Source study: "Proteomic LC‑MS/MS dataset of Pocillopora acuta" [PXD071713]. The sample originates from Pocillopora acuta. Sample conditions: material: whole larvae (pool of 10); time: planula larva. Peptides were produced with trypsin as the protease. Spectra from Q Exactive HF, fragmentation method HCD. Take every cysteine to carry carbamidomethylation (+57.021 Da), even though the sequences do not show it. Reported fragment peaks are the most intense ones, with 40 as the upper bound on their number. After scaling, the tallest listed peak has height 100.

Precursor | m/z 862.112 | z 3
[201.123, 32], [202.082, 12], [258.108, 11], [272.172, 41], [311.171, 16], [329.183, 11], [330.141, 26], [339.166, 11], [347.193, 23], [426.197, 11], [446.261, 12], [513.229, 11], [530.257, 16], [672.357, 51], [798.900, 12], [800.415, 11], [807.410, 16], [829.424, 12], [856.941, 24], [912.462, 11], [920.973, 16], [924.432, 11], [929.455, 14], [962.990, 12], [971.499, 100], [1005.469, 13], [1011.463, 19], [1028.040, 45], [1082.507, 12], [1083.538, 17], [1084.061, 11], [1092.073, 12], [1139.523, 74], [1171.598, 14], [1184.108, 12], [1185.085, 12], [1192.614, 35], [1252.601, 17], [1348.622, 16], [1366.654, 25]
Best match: SISNQITQVQNSLNKEQPEVAEK, 0.99
Mods: none | Formula: C108H182N32O41 | Explained intensity: 50% | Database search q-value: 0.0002 | Neutral mass: 2583.314 Da | Residues the ladder does not order: S1-I2, S3-N4, I6-T7, Q10-L13, N14-K15, P18-E19, A21-K23
Peaks accounted for:
[201.123, 32] = b_2, [202.082, 12] = int SN, [258.108, 11] = int EQ, [272.172, 41] = ?, [311.171, 16] = ?, [329.183, 11] = y_3-H2O, [330.141, 26] = int SNQ, [339.166, 11] = ?, [347.193, 23] = y_3, [426.197, 11] = ?, [446.261, 12] = y_4, [513.229, 11] = b_5-NH3, [530.257, 16] = b_5, [672.357, 51] = y_6, [798.900, 12] = y_14-NH3++, [800.415, 11] = y_7, [807.410, 16] = y_14++, [829.424, 12] = ?, [856.941, 24] = y_15++, [912.462, 11] = y_16-NH3++, [920.973, 16] = y_16++, [924.432, 11] = ?, [929.455, 14] = y_8, [962.990, 12] = y_17-NH3++, [971.499, 100] = ?, [1005.469, 13] = ?, [1011.463, 19] = ?, [1028.040, 45] = y_18++, [1082.507, 12] = ?, [1083.538, 17] = ?, [1084.061, 11] = ?, [1092.073, 12] = y_19++, [1139.523, 74] = ?, [1171.598, 14] = y_10, [1184.108, 12] = ?, [1185.085, 12] = ?, [1192.614, 35] = y_21++, [1252.601, 17] = ?, [1348.622, 16] = ?, [1366.654, 25] = ?